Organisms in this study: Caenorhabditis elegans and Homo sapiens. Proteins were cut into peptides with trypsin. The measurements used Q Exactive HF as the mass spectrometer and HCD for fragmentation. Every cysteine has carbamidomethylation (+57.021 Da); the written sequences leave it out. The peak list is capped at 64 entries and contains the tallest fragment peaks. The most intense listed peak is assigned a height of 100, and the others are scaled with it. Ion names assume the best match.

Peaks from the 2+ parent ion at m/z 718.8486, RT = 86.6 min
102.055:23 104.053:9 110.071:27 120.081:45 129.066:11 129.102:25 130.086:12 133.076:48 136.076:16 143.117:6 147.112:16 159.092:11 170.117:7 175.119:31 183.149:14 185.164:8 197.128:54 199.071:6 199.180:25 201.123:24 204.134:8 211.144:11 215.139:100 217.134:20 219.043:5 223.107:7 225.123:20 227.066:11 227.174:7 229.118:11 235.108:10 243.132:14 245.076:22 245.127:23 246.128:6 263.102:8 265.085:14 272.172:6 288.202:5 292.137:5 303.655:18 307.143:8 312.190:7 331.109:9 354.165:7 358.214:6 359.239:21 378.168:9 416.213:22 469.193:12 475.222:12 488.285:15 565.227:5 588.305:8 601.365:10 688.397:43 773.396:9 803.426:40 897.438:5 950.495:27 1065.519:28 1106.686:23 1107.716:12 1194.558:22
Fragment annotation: {"y1+ +R": 175.119, "y2+ +L": 288.202, "y3+ +A": 359.239, "y4+ +E": 488.285, "y5+ +L": 601.365, "y6+ +S": 688.397, "y7+ +D": 803.426, "y8+ +F": 950.495, "y9+ +D": 1065.519, "y10+ +E": 1194.558, "b2+ +EI": 243.132, "b2-H2O+": 225.123, "b3-H2O+": 354.165, "b4-H2O+": 469.193, "a1+": 102.055, "a2+": 215.139, "internal-SL": 201.123, "internal-ED-H2O": 227.066, "internal-DF-CO": 235.108, "internal-ED": 245.076, "internal-DF": 263.102, "immonium F": 120.081}
Proposed peptide: EIEDFDSLEALR
Match probability: 0.99
PTMs: none; Molecular formula: C62H97N15O24; Matched intensity: 49%; Bonds covered: 10 of 11; Protein match: Ran GTPase-activating protein 1 (RANGAP1, P46060); Location: 44-55; Protein's organism: Homo sapiens